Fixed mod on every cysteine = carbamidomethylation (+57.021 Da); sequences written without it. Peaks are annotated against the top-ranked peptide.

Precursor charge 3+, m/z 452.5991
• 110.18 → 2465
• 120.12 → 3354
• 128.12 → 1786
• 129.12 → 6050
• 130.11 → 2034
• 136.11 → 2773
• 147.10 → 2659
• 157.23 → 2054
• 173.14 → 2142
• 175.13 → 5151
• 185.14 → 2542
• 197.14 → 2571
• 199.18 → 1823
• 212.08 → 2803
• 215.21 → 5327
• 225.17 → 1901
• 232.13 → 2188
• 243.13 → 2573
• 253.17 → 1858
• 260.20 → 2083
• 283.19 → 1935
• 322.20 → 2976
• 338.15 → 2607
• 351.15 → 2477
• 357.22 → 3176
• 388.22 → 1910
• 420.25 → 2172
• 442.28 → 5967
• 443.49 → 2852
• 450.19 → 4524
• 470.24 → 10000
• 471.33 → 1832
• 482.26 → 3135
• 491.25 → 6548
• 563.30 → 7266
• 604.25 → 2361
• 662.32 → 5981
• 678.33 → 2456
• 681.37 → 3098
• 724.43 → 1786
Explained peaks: y1 +K (147.10), y2 +I (260.20), y3 +C (420.25), y4 +A (491.25), y5 +I (604.25), y6^2 +A (338.15), b3 +RLS (357.22), b4 +I (470.24), b6 +PN (681.37), y2-NH3 (243.13), b2-NH3 (253.17), a1 or y1-H2O (129.12), b4 13C (471.33)
Interpretation: RLSIPNAIACIK
Confidence in the match: very strong, 99%
Modifications: only the fixed ones
Formula: C59H106N18O16S
Calculated mass: 1354.7755 Da
Mass error: -0.0 ppm
Intensity explained: 36%
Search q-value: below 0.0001
Residues whose order the peaks leave open: R1-S3, P5-N6

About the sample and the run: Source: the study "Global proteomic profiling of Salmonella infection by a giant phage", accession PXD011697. Source organism: Salmonella phage SPN3US. The proteins had been digested by trypsin. Instrument = Orbitrap Fusion Lumos. Expect fragment mass errors of up to 0.5 m/z.